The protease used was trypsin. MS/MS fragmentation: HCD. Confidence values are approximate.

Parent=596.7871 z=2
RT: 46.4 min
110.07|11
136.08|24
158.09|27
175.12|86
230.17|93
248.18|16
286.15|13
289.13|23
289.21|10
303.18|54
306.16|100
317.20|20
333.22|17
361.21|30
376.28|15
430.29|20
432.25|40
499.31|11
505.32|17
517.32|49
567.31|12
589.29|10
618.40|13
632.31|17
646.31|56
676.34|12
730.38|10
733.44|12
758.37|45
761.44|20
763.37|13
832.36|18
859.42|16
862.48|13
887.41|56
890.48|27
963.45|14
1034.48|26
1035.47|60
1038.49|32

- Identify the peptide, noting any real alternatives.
  [TMT6plex]-MAYYEMR
Probability correct: 98%

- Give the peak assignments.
  imm Y (136.08) | y(1)-17 (158.09) | y(1) (175.12) | cleaved tag (230.17) | y(2)-17 (289.13) | y(2) (306.16) | a(1) (333.22) | b(1) (361.21) | b(2) (432.25) | a(3) (567.31) | a(4) (730.38) | b(4) (758.37) | y(6) (832.36) | a(5) (859.42) | b(5) (887.41)

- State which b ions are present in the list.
  b1, b2, b4 and b5.

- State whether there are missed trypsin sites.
  Zero.